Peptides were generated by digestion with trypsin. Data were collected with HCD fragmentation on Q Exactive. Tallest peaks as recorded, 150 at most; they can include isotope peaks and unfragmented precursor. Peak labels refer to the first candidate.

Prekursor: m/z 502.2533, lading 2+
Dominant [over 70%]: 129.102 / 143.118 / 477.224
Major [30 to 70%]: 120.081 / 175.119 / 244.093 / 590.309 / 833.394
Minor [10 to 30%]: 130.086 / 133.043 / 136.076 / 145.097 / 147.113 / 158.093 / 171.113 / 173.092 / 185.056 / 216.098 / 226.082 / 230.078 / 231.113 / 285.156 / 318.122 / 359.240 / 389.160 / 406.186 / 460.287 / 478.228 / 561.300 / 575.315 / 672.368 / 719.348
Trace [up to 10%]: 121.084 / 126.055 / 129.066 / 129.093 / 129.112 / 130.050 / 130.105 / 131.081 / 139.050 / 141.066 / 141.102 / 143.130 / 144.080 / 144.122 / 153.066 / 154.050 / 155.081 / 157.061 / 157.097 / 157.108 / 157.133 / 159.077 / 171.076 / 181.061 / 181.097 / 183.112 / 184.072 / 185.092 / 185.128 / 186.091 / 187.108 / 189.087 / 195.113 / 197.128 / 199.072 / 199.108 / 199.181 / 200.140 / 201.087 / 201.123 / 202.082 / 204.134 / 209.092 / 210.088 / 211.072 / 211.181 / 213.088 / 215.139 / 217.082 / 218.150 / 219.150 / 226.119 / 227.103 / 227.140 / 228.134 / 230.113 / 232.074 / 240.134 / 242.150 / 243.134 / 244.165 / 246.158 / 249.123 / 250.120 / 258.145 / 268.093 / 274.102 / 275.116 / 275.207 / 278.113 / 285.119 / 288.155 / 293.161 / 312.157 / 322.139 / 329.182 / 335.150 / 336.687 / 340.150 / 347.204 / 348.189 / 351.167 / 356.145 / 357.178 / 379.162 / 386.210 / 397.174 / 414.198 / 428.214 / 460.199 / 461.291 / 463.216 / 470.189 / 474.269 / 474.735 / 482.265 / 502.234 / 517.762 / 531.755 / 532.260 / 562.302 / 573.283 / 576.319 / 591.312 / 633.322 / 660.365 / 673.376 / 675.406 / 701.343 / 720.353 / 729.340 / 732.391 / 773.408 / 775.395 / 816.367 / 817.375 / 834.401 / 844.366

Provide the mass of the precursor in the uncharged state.
1002.492 Da, from (m/z − 1.00728) × 2.

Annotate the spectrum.
- 175.12: y1
- 335.15: y2
- 406.19: y3
- 477.22: y4
- 590.31: y5
- 719.35: y6
- 833.39: y7
- 171.11: b2
- 285.16: b3
- 414.20: b4
- 157.11: y1-H2O
- 158.09: y1-NH3
- 318.12: y2-NH3
- 389.16: y3-NH3
- 460.20: y4-NH3
- 573.28: y5-NH3
- 701.34: y6-H2O
- 816.37: y7-NH3
- 397.17: b4-NH3
- 143.12: a2
- 357.18: int(INE)
- 428.21: int(NEIA)
- 129.11: imm(R)
- 133.04: imm(C(cam))
- 144.12: a2 M+1
- 478.23: y4 M+1
- 591.31: y5 M+1
- 720.35: y6 M+1
- 817.38: y7-NH3 M+1
- 834.40: y7 M+1

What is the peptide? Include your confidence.
GINEIAAC[Carbamidomethyl]R (very high, 99%)

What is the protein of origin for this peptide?
Fe-hydrogenase (TDE_1593, Q73MB6), residues 38 to 46.